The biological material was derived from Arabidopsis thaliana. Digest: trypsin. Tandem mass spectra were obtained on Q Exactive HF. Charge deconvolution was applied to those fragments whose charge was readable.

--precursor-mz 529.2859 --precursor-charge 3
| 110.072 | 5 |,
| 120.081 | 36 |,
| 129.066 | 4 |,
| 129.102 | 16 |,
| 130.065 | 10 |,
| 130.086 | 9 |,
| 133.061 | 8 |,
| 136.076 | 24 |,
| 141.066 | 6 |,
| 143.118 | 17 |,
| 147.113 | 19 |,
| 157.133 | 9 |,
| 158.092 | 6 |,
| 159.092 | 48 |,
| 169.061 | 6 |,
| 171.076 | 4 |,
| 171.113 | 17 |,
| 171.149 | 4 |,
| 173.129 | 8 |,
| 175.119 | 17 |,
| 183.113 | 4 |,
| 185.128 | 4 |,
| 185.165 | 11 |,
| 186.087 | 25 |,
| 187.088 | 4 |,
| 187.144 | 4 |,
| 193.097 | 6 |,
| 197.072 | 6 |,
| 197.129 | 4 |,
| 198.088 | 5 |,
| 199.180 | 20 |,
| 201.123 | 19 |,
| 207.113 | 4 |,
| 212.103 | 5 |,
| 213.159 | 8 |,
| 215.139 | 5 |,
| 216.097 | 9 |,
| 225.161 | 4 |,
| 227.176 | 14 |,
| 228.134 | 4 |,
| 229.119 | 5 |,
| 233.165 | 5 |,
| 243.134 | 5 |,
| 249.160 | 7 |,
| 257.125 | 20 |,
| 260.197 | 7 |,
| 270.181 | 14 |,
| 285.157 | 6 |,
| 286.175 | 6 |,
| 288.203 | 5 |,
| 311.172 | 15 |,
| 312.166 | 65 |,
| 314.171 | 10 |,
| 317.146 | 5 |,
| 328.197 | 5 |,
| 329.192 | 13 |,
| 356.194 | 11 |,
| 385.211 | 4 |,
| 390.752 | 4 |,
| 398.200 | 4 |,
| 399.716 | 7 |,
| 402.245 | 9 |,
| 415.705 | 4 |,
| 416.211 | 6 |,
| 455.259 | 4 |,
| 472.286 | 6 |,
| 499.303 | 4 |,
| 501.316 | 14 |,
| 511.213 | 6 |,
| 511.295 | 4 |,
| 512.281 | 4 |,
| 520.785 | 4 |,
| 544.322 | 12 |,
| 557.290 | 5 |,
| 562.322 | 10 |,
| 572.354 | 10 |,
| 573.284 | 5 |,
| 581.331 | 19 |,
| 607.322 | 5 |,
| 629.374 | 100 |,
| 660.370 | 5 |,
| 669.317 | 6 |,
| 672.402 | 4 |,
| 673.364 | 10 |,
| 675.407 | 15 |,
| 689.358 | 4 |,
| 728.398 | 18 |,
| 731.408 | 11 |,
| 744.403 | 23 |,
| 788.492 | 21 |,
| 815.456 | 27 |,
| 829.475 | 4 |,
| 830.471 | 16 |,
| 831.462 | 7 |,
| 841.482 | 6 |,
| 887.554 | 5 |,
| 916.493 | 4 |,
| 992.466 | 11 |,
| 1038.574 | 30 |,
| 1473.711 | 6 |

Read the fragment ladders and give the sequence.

The 3+ precursor at m/z 529.2859 corresponds to a neutral mass of 1584.836 Da.

The y ladder begins at 19.018 (water plus a proton) and is read from the C-terminus:
y1 175.119: +156.101 = R
y2 288.203: +113.084 = L/I
y3 402.245: +114.042 = N
y4 501.316: +99.071 = V
y5 572.354: +71.038 = A
y6 629.374: +57.020 = G
y7 815.456: +186.082 = W
y8 916.493: +101.037 = T
Remaining mass between the last y ion and MH+: 669.35 = residues not identified by this step

b ladder as read from the N-terminus, with a proton (1.007) as the base:
b2 186.087: +185.080 = possibly A + N, or G + Q
b3 257.125: +71.038 = A
b4 356.194: +99.069 = V
b5 455.259: +99.065 = V

Across the two ladders, b 455.259 to the complement of y 916.493: 215.10 = possibly N + T, or Q + S

What the steps support is <185.080>AVV<215.10>TWGAVNLR; they leave the rest open. Mass does not tell L from I, so L stands for either.

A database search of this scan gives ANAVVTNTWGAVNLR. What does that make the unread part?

185.080 Da is AN, whose residues add up to 185.080.
215.10 Da is TN, whose residues add up to 215.091.
Calculated mass 1584.837 Da; observed 1584.836 Da.

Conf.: 0.99
Explained peaks:
a2+: 158.092
immonium W: 159.092
b2-NH3+: 169.061
y1+: 175.119
b2+: 186.087
internal GAV: 228.134
b3+: 257.125
internal AVV: 270.181
internal NAV: 285.157
y2+: 288.203
internal TNT: 317.146
a4+: 328.197
b4+: 356.194
y7-NH3++: 399.716
y3+: 402.245
b5+: 455.259
y4+: 501.316
y10-H2O++: 557.290
y5+: 572.354
y11-NH3++: 607.322
y6+: 629.374
y7+: 815.456
y8+: 916.493